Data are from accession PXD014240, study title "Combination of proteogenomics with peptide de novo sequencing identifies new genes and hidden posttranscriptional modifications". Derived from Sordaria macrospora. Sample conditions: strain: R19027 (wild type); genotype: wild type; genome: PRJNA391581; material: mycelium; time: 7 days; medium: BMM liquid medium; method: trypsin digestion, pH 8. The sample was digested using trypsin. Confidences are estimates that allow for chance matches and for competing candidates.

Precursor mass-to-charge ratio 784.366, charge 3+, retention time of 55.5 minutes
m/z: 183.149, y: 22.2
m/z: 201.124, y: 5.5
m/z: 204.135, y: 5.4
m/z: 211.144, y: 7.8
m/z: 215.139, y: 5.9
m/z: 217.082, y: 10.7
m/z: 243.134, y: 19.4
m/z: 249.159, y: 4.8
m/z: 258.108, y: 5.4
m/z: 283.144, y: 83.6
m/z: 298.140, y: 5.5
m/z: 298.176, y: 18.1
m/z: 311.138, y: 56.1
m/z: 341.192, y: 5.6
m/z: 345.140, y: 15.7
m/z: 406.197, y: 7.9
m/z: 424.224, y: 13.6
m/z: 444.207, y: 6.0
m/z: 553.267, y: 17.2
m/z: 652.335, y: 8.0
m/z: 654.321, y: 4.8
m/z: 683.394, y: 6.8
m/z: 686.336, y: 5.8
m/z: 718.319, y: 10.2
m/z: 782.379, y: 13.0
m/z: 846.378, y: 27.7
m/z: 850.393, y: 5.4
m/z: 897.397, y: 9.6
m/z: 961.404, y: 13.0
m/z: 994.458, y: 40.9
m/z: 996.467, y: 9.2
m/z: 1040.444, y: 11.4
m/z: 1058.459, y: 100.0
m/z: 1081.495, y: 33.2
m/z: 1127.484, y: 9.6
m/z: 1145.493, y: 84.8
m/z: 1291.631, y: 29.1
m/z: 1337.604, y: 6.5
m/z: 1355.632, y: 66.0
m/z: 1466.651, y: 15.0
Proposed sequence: FYLEVSEQPISPDGATM(ox)EHGK
Estimated confidence: confident, 99%
Calculated mass: 2350.0787 Da | Explained intensity: 96% | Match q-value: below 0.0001 | Protein: Multicopper oxidase (SMACR_03042, A0A8S8ZTW7) | Position in protein: 162-182 | Residues whose order the peaks leave open: F1-Y2, S6-Q8, P9-I10, G14-A15, T16-E18, G20-K21
Annotation: y_2 (204.14); y_3 (341.19); y_6 (718.32); y_8 (846.38); y_9 (961.40); y_10 (1058.46); y_11 (1145.49); y_13 (1355.63); y_16 2+ (850.39); b_2 (311.14); b_3 (424.22); b_4 (553.27); b_5 (652.34); b_8 (996.47); y_6-CH4SO (654.32); y_8-CH4SO (782.38); y_10-CH4SO (994.46); y_10-H2O (1040.44); y_11-CH4SO (1081.50); y_11-H2O (1127.48); y_13-CH4SO (1291.63); y_13-H2O (1337.60); y_14-NH3 (1466.65); a_2 (283.14); internal PI-CO (183.15); internal IS (201.12); internal PI (211.14); internal LE-CO (215.14); internal SE (217.08); internal LE (243.13); internal EQ (258.11); internal PIS (298.18); internal SEQ (345.14); internal YLE (406.20); internal VSEQ (444.21)